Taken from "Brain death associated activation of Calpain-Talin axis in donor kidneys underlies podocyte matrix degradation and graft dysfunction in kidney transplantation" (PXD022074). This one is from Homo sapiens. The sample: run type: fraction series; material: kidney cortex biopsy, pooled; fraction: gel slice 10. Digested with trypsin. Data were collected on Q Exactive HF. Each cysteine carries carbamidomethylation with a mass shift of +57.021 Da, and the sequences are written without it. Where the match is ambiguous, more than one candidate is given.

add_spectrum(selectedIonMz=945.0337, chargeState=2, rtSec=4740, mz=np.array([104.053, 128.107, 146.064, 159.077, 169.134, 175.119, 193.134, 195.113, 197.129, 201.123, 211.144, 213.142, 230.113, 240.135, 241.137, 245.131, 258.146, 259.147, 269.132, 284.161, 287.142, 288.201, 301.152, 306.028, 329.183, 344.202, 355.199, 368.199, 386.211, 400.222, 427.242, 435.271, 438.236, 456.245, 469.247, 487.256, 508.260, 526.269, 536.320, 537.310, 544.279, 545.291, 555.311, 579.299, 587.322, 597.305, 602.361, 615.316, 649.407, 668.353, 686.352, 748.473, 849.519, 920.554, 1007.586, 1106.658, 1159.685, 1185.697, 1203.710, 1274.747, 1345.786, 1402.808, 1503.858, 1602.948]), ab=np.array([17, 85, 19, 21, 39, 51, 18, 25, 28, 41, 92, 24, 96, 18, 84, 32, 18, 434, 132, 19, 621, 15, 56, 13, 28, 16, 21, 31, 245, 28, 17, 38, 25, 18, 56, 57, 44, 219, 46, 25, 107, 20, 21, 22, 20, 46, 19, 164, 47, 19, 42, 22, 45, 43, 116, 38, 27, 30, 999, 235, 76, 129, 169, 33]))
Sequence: (+26)-LM(ox)VTGAAPVSATVLTFLR [highly likely]
Theoretical neutral mass: 1888.0492 Da; Mass error: +1.9 ppm; From protein: Long-chain-fatty-acid--CoA ligase 1 (ACSL1, P33121); Species: Homo sapiens; Order not fixed by the main ion series: L1-M2
Ion assignments:
175.12,y1 +R
288.20,y2 +L
435.27,y3 +F
536.32,y4 +T
649.41,y5 +L
748.47,y6 +V
849.52,y7 +T
920.55,y8 +A
1007.59,y9 +S
1106.66,y10 +V
1203.71,y11 +P
602.36,y11 2+
1274.75,y12 +A
1345.79,y13 +A
1402.81,y14 +G
1503.86,y15 +T
287.14,b2 +(+26)-LM(ox)
386.21,b3 +V
487.26,b4 +T
544.28,b5 +G
615.32,b6 +A
686.35,b7 +A
1185.70,y11-H2O
269.13,b2-H2O
368.20,b3-H2O
469.25,b4-H2O
526.27,b5-H2O
597.31,b6-H2O
259.15,a2
587.32,a6
159.08,internal TG
169.13,internal PV-CO
197.13,internal PV
201.12,internal VT
230.11,internal TGA
240.14,internal AAP
258.15,internal VTG
284.16,internal PVS
301.15,internal TGAA
329.18,internal VTGA
355.20,internal APVS
456.25,internal PVSAT
555.31,internal PVSATV
104.05,M immonium